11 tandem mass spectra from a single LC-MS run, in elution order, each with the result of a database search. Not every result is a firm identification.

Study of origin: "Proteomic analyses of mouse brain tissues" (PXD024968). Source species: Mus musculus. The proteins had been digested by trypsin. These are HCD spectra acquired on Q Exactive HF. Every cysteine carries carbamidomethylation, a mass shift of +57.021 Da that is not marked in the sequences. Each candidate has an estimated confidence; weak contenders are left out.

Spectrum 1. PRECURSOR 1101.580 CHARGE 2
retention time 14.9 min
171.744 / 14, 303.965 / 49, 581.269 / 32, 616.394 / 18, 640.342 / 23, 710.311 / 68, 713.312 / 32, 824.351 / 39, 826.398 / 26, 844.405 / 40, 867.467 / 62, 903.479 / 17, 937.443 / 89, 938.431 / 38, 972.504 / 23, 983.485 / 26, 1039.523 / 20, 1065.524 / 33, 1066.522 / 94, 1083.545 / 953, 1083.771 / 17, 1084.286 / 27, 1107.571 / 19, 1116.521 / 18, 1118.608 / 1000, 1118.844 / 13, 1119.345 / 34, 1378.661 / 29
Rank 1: no reliable match

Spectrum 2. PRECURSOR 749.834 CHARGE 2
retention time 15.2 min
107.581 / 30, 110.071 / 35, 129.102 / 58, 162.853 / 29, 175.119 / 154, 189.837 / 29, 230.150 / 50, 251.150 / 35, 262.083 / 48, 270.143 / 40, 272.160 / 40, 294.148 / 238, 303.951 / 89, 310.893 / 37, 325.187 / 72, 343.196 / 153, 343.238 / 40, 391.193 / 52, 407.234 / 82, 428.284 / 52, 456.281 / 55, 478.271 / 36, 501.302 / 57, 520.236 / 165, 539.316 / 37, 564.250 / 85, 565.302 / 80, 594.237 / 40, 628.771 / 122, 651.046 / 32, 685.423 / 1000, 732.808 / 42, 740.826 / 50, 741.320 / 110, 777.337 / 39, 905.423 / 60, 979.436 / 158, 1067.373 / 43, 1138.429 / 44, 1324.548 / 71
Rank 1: none found

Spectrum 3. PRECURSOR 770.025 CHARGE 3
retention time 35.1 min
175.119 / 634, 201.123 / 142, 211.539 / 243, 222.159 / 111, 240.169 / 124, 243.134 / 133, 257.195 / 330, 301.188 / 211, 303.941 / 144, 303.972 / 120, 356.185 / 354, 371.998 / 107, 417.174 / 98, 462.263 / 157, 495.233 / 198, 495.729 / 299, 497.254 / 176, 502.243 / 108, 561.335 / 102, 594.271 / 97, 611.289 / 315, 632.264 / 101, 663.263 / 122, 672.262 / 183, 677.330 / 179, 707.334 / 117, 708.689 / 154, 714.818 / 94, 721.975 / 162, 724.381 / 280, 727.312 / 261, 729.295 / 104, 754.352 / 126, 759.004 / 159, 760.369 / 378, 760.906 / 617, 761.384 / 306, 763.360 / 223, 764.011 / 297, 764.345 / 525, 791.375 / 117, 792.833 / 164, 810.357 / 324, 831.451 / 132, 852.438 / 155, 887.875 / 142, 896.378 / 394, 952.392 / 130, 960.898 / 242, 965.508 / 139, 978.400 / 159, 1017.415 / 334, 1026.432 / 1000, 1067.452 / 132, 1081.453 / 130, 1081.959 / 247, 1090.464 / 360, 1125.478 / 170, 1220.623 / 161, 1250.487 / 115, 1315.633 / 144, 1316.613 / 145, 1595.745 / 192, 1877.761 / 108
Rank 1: KKMEGDLNEMEIQLNHANR + a potassium ion in place of a proton (+37.956 Da) (site open)
Conf.: probable, 90%
Assignments: y1 (175.119), b2-NH3 (240.169), b2 (257.195), y4 (497.254), y5-NH3 (594.271), y5 (611.289), b11-H2O 2+ (663.263), b11 2+ (672.262), y6 (724.381), y18 3+ (727.312), precursor-H2O 3+ (764.011), precursor-NH3 3+ (764.345), b13 2+ (792.833), y13 2+ (810.357), y7 (852.438), y15-NH3 2+ (887.875), y15 2+ (896.378), y16-NH3 2+ (952.392), y16 2+ (960.898), y8 (965.508), y17-H2O 2+ (1017.415), y17 2+ (1026.432), b18 2+ (1067.452), y18-H2O 2+ (1081.453), y18-NH3 2+ (1081.959), y18 2+ (1090.464)

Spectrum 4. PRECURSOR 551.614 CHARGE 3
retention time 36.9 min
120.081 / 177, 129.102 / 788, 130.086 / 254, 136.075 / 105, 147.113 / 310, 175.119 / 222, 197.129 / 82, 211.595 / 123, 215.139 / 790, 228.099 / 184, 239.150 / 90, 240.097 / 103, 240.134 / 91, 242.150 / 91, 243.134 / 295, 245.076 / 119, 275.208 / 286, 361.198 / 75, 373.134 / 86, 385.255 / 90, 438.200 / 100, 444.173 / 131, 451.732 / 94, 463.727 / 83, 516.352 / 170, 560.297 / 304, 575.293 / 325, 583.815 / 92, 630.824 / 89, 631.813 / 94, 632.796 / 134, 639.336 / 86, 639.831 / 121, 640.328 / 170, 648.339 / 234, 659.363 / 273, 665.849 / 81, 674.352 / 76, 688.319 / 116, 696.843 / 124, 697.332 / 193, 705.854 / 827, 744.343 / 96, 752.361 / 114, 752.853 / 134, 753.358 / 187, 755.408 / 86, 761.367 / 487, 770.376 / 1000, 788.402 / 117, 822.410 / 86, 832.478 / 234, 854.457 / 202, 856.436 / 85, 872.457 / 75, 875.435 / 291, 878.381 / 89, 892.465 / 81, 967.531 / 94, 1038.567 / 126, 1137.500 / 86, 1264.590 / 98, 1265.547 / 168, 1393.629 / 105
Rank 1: unidentified

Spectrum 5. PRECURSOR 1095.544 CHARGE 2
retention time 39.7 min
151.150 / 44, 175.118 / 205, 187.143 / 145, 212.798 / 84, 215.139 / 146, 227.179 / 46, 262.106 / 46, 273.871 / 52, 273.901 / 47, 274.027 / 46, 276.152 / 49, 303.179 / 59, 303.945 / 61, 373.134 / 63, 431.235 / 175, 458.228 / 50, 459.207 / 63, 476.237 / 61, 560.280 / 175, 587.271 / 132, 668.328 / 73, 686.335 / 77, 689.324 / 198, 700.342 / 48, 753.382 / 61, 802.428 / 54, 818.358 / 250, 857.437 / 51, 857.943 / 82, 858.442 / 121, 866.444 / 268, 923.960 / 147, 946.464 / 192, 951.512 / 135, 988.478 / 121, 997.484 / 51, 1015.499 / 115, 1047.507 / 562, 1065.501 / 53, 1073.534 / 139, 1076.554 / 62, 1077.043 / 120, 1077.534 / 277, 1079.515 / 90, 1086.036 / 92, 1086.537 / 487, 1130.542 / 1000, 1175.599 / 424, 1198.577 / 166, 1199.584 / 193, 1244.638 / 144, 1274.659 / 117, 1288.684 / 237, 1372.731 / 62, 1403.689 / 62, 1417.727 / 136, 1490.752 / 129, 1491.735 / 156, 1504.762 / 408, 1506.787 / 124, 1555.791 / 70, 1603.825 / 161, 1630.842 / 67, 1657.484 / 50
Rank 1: TLEDQVSELKTKEEEQQR
Conf.: probable, 90%
PTMs: none
Assignments: y1 (175.118), a2 (187.143), b2 (215.139), y2 (303.179), internal EDQ (373.134), y3 (431.235), b4 (459.207), y4 (560.280), b5 (587.271), b6-H2O (668.328), b6 (686.335), y5 (689.324), y13 2+ (802.428), y6 (818.358), y14-H2O 2+ (857.437), y14-NH3 2+ (857.943), y14-NH3 2+ isotope (858.442), y14 2+ (866.444), y15 2+ (923.960), y7 (946.464), y16 2+ (988.478), b9-H2O (997.484), b9 (1015.499), y8 (1047.507), precursor-H2O 2+ (1086.537), y9 (1175.599), b11 (1244.638), y10 (1288.684), b12 (1372.731), y11 (1417.727), y12 (1504.762), y13 (1603.825)

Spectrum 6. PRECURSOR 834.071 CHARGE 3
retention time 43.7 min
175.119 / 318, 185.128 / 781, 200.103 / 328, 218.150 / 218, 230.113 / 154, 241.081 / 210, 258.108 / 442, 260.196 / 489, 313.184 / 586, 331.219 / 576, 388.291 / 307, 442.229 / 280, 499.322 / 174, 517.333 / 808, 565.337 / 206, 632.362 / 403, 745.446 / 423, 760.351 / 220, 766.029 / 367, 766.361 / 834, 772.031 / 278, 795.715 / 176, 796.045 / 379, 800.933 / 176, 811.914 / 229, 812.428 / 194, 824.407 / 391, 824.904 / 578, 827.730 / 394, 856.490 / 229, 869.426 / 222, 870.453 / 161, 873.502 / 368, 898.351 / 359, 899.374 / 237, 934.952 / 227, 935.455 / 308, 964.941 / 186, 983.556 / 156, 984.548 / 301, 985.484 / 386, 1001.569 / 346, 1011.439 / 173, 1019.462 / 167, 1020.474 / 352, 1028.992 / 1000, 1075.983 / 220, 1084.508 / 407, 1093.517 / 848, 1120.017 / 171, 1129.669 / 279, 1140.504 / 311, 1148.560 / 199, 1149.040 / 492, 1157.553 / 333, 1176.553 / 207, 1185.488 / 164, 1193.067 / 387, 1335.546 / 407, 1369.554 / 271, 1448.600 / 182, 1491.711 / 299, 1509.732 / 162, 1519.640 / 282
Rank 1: LAQESTM(ox)DVENDKQQLDEKLK with a sodium ion in place of a proton (+21.982 Da) (unlocalised)
Conf.: probable, 90%
Assignments: b2 (185.128), y2 (260.196), b3 (313.184), y3 (388.291), b4 (442.229), y4-H2O (499.322), y4 (517.333), y9 2+ (565.337), y5 (632.362), y6 (745.446), y7 (873.502), y8-H2O (983.556), y8-NH3 (984.548), y8 (1001.569), y9 (1129.669), y12 (1509.732)

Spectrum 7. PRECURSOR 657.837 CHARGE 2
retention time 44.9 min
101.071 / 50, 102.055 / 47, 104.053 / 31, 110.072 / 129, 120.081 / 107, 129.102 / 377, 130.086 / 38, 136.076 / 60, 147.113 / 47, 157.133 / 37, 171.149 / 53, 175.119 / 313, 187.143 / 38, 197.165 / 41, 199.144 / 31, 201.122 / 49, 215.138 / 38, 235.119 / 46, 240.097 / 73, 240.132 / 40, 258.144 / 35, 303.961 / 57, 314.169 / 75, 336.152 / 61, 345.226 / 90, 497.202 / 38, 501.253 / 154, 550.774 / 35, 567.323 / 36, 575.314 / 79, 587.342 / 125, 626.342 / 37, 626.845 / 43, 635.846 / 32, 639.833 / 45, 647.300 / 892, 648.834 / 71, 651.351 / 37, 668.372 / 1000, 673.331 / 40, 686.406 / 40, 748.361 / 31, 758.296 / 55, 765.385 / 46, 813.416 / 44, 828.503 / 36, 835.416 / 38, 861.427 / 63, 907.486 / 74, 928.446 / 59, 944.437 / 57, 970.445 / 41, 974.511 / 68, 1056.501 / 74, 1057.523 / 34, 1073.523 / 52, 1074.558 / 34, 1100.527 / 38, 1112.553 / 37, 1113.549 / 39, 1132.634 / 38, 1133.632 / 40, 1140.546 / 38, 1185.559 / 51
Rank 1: no reliable match

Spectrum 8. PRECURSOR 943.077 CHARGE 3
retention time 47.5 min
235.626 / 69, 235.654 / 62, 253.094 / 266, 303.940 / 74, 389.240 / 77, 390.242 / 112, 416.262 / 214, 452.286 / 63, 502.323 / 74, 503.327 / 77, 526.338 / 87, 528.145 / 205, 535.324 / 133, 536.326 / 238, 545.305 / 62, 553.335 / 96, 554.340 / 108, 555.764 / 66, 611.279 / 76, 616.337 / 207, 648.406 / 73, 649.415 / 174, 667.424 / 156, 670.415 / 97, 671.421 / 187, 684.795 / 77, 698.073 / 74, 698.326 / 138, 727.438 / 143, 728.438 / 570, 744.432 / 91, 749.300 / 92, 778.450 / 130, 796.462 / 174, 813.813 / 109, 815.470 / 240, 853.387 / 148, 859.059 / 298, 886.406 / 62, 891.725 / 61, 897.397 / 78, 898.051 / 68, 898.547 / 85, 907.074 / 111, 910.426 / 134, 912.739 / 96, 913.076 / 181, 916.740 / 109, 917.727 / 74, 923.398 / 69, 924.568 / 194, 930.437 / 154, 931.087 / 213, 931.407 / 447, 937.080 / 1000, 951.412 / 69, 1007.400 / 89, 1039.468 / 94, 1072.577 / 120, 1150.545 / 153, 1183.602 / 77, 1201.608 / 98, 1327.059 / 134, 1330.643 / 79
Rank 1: HDCDLLREQYEEEQEAKAELQR and a calcium ion in place of two protons (+37.947 Da), position not fixed by the fragments
Conf.: probable, 90%
Assignments: b2 (253.094), y3 (416.262), b4 (528.145), y4 (545.305), y5 (616.337), y6 (744.432), b11 2+ (749.300), b12 2+ (813.813), y7 (815.470), y21 3+ (897.397), b7 (910.426), precursor-H2O 3+ (937.080), b8 (1039.468), y9 (1072.577), y18 2+ (1150.545), y10-H2O (1183.602), y10 (1201.608), b21 2+ (1327.059), y11 (1330.643)

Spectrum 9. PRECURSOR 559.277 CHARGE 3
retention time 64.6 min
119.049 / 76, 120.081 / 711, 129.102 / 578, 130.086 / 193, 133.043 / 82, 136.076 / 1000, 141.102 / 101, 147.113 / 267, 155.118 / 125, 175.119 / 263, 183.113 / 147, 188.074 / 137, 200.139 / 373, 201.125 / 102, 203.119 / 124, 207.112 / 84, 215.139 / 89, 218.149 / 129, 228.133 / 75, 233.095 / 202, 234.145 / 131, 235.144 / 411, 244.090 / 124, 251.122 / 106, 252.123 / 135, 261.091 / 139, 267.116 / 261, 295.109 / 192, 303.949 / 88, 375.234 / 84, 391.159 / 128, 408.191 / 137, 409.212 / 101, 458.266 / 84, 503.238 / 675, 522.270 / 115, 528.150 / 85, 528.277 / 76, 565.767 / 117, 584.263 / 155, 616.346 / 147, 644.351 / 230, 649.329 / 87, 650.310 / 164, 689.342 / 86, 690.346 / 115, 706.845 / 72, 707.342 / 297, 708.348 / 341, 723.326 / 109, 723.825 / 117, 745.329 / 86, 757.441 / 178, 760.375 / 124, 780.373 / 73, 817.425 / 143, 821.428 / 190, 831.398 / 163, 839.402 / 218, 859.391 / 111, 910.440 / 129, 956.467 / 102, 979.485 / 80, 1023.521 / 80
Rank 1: no confident match

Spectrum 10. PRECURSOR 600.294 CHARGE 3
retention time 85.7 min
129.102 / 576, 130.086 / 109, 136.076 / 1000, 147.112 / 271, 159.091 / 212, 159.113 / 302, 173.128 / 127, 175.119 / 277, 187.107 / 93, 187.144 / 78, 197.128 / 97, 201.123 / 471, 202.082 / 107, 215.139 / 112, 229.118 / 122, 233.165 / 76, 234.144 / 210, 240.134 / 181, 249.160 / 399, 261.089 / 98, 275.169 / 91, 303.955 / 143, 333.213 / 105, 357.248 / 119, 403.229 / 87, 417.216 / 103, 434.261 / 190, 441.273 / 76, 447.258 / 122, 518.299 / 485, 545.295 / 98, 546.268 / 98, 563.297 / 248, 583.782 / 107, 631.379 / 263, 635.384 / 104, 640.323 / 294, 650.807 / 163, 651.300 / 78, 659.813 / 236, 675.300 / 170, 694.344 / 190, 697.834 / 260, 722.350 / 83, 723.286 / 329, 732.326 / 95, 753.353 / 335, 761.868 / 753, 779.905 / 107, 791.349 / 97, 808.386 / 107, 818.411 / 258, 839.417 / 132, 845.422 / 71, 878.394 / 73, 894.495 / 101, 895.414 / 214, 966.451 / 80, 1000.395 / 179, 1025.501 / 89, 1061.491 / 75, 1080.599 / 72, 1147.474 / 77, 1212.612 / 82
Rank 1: unidentified

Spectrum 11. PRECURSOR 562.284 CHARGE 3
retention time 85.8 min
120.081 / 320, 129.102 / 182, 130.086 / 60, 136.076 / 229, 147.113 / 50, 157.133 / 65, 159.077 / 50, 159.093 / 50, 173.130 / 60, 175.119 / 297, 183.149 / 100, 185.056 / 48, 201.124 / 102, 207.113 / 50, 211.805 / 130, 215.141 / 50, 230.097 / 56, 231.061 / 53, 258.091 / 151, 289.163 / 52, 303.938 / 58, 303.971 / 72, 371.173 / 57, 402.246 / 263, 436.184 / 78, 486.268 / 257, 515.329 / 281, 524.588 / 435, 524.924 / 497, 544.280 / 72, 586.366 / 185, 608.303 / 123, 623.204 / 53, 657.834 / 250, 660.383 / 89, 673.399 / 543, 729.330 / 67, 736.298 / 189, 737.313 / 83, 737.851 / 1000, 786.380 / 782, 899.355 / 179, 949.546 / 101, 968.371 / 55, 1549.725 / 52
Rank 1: LPCVEDYLSAILNR and a sodium ion in place of a proton (+21.982 Da), position not fixed by the fragments
Conf.: probable, 90%
Assignments: imm(Y) (136.076), internal SA (159.077), internal LS-CO (173.130), y1 (175.119), a2 (183.149), internal LS (201.124), internal PC-CO (230.097), internal PC (258.091), y2 (289.163), b3 (371.173), y3 (402.246), y4 (515.329), y13 3+ (524.588), y13 3+ isotope (524.924), y5 (586.366), y10 2+ (608.303), y11 2+ (657.834), y6 (673.399), b6 (736.298), y12 2+ (737.851), y13 2+ (786.380), b7 (899.355), y8 (949.546)